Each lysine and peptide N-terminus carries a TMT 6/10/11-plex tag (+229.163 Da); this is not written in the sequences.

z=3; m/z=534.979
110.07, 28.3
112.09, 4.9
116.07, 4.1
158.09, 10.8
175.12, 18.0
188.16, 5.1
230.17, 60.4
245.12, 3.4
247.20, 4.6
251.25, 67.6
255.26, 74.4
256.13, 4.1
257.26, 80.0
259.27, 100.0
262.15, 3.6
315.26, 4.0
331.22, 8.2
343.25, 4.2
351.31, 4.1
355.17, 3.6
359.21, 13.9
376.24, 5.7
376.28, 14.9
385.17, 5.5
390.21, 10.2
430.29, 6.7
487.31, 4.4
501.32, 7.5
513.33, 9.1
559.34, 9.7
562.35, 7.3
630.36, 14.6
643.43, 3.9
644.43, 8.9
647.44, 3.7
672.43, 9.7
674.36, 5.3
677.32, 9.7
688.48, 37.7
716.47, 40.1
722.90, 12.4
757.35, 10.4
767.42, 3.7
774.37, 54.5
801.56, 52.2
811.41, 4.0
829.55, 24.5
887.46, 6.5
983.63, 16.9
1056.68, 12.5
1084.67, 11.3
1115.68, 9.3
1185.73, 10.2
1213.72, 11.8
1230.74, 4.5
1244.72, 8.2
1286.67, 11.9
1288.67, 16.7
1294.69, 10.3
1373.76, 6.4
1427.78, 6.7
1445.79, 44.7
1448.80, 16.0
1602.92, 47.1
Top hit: EKIPGTEQSR, 0.99
Formula: C63[13C]8H121N17[15N]2O22 | Explained intensity: 44% | Bond coverage: 9 of 9 | Observed mass: 1601.915 Da
Peak annotations:
112.09  imm R-NH3
158.09  y1-NH3+
175.12  y1+
230.17  intact tag
245.12  y2-NH3+
256.13  PGT internal
262.15  y2+
331.22  a1+
359.21  b1+
385.17  PGTE internal
390.21  y3+
677.32  y6+
688.48  a2+
716.47  b2+
757.35  y7-NH3+
774.37  y7+
801.56  a3+
829.55  b3+
887.46  y8+
983.63  b5+
1056.68  a6+
1084.67  b6+
1185.73  a7+
1213.72  b7+
1244.72  y9+
1602.92  p+

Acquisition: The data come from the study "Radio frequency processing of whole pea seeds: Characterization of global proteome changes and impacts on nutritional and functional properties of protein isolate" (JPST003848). Sampled organism(s): Lathyrus oleraceus subsp. oleraceus. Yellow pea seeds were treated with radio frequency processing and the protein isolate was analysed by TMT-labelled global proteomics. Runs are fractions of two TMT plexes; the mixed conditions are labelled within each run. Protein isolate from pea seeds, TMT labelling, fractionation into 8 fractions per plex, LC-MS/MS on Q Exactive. Sample conditions: material: seed protein isolate. The digestion used trypsin. Source instrument: Q Exactive.